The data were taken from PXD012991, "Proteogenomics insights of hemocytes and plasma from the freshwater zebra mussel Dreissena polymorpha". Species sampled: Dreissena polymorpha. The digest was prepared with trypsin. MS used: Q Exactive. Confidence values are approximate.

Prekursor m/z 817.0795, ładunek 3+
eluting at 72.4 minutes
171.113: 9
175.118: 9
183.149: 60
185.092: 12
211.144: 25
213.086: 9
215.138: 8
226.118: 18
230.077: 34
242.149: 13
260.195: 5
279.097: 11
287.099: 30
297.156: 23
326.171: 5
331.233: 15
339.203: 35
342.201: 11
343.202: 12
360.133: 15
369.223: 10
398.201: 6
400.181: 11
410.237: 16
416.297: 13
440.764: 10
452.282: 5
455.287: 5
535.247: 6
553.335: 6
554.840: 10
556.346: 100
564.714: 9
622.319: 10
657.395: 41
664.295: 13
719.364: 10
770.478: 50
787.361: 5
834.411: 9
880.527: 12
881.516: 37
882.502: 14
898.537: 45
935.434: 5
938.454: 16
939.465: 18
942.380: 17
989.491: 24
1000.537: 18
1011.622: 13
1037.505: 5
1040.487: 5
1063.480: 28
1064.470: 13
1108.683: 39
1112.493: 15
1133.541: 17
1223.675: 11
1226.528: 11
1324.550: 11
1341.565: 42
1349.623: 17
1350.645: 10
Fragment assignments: 260.195: y2 +IK | 331.233: y3 +A | 556.346: y5 +PQ | 657.395: y6 +T | 770.478: y7 +L | 898.537: y8 +Q | 1011.622: y9 +I | 1108.683: y10 +P | 554.840: y10^2+ | 230.077: b2 +ND | 287.099: b3 +G | 400.181: b4 +L | 787.361: b8 | 1063.480: b10 +FE | 1226.528: b11 +Y | 1341.565: b12 +D | 880.527: y8-H2O | 881.516: y8-NH3 | 440.764: y8-H2O^2+ | 1324.550: b12-NH3 | 938.454: b17-H2O^2+ | 171.113: int GL | 183.149: int PI-CO | 185.092: int DP-CO | 211.144: int PI | 213.086: int DP | 215.138: int LT | 226.118: int PQ | 242.149: int IQ | 279.097: int YD | 297.156: int PQA | 326.171: int DPI | 339.203: int PIQ | 398.201: int TPQA | 410.237: int PQAI | 553.335: int PIQLT
Assignment: NDGLKDGSFEYDPIQLTPQAIK
Confidence: 0.99
Elemental formula: C109H169N27O37
Backbone bonds with an ion: 14 of 21
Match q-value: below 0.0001
Taxon: Dreissena polymorpha